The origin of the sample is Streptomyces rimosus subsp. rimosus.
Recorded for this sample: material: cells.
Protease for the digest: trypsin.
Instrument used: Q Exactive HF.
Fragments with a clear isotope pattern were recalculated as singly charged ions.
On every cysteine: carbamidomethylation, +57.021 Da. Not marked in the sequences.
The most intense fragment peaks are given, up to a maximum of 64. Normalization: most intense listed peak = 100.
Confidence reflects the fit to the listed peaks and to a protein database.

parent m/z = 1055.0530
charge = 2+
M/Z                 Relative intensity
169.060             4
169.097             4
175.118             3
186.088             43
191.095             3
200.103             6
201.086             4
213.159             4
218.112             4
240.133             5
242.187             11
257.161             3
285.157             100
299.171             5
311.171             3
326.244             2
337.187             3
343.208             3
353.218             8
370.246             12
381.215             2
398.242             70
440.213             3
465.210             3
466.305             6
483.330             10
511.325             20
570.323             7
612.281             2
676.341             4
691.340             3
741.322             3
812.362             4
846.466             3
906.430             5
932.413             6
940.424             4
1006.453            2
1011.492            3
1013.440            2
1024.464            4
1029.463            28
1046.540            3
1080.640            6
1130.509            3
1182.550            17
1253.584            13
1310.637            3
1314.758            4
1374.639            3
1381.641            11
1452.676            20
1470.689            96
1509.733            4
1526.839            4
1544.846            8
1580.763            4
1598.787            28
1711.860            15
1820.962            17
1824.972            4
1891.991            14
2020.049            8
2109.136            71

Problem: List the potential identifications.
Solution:
  GQVIIKPGSVTPHTEFEAQA 0.99

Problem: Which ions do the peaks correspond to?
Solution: 169.06: b2-NH3, 186.09: b2, 200.10: y2-H2O, 201.09: y2-NH3, 213.16: internal-VI, 218.11: y2, 242.19: internal-IK, 257.16: a3, 285.16: b3, 326.24: internal-VII, 370.25: a4, 381.22: b4-NH3, 398.24: b4, 465.21: internal-PHTE, 483.33: a5, 511.33: b5, 612.28: internal-PHTEF, 741.32: internal-PHTEFE, 846.47: b16++, 932.41: y8, 1029.46: y9, 1046.54: parent-NH3++, 1080.64: b11, 1130.51: y10, 1314.76: b13, 1452.68: y14-H2O, 1470.69: y14, 1526.84: b15-H2O, 1544.85: b15, 1580.76: y15-H2O, 1598.79: y15, 1711.86: y16, 1820.96: b17, 1824.97: y17, 1891.99: b18, 2020.05: b19

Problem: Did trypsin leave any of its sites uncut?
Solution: No site was missed.

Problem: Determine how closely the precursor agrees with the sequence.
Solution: Error +0.6 ppm vs. calculated m/z 1055.0524.

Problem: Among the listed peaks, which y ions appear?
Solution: y2, y8, y9, y10, y14, y15, y16 and y17.

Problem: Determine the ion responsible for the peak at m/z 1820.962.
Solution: The signal at m/z 1820.962 corresponds to b17, namely the first 17 residues (GQVIIKPGSVTPHTEFE), charge 1+.